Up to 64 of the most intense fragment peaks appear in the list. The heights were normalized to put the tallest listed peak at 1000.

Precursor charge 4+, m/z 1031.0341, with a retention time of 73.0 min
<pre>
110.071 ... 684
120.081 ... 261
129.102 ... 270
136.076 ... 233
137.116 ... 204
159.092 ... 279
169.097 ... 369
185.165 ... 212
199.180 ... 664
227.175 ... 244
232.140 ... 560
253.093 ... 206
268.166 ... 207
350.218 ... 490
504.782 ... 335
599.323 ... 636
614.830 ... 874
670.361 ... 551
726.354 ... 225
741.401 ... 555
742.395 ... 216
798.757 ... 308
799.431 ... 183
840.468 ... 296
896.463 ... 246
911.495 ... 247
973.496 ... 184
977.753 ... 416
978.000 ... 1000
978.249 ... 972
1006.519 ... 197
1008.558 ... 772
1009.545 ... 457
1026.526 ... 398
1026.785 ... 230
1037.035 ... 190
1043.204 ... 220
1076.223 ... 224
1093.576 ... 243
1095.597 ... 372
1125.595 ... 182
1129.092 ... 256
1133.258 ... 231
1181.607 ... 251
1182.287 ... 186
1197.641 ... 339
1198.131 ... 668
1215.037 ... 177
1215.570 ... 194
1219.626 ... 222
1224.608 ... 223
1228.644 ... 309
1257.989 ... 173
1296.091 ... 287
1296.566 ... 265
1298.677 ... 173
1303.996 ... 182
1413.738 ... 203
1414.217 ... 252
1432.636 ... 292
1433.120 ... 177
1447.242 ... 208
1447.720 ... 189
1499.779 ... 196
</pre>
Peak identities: {"H immonium": 110.071, "F immonium": 120.081, "W immonium": 159.092, "a(2)": 185.165, "y(2)": 232.140, "b(3)": 350.218, "y(11)(2+)": 614.830, "b(6)": 726.354, "y(22)(3+)": 798.757, "b(8)": 896.463, "y(36)(4+)": 977.753, "y(18)-NH3(2+)": 978.000, "parent-NH3(4+)": 1026.526, "parent-NH3(4+) 13C": 1026.785, "y(19)(2+)": 1037.035, "y(20)(2+)": 1093.576, "y(21)(2+)": 1129.092, "b(11)": 1181.607, "y(22)(2+)": 1197.641, "y(11)": 1228.644, "y(26)(2+)": 1413.738}
Best match: VIHDNFGIVEGLMTTVHAITATQKTVDGPSGKLWRDGR selected as M+1 [fair]; or VIHDNFGIVEGLMTTVHAITATQ[Deamidated]KTVDGPSGKLWRDGR [speculative]
A deamidated peptide is hard to tell from a heavier isotope of the unmodified one.
Precursor neutral mass: 4120.107 Da (M+1 peak)

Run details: Sample from Homo sapiens. Sample conditions: material: cell lysate; method: SILAC, Q Exactive; silac pair: MCF-10A vs MCF-7. Digested with trypsin. The fragments were produced by HCD.